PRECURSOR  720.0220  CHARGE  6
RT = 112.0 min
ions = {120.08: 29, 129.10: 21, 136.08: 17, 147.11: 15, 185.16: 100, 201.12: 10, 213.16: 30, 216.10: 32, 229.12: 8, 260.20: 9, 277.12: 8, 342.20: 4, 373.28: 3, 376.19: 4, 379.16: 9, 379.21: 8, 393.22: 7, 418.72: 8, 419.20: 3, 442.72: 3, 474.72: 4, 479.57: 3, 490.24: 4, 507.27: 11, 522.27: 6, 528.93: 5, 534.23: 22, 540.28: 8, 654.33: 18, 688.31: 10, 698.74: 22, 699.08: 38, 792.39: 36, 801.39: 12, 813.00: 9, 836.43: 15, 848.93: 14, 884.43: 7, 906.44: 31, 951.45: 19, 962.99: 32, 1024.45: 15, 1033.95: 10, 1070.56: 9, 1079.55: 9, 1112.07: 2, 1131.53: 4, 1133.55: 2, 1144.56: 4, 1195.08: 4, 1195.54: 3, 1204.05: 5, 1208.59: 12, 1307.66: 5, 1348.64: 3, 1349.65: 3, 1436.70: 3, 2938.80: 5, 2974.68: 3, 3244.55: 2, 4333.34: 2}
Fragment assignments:
| m/z | ion |
|---|---|
| 120.08 | F immonium |
| 136.08 | Y immonium |
| 185.16 | a2 |
| 201.12 | internal IS |
| 213.16 | b2 |
| 216.10 | internal SQ |
| 229.12 | internal LD |
| 277.12 | internal FE |
| 342.20 | internal LLD |
| 376.19 | internal DLF |
| 379.16 | internal SQY |
| 393.22 | y3 |
| 418.72 | y7²⁺ |
| 479.57 | y12³⁺ |
| 522.27 | y4 |
| 540.28 | y9²⁺ |
| 654.33 | y11²⁺ |
| 792.39 | y13²⁺ |
| 836.43 | y7 |
| 848.93 | y14²⁺ |
| 906.44 | y15²⁺ |
| 951.45 | y8 |
| 962.99 | y16²⁺ |
| 1079.55 | y9 |
| 1208.59 | y10 |
| 1307.66 | y11 |
| 1436.70 | y12 |
Proposed peptides:
1) VISQYLQSTHAPTHSDYTM[Oxidation]TLLDLFEVEKDGEKEAFR (probable, 90%)
Mods: oxidation on M19 | Formula: C191H292N48O64S | Theoretical neutral mass: 4314.0791 Da | Precursor error: +2.1 ppm | Matched intensity: 63% | Cleavages seen: 13 of 36 | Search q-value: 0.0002 | Source protein: Poly [ADP-ribose] polymerase 2 (PARP2, Q9UGN5) | Protein's organism: Homo sapiens | Measured neutral mass: 4314.088 Da

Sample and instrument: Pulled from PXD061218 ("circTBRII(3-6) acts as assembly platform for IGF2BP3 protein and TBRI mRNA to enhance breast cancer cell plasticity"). Sample species: Homo sapiens. The proteins were cleaved with trypsin. How were the spectra acquired? On Orbitrap Exploris 480, using HCD.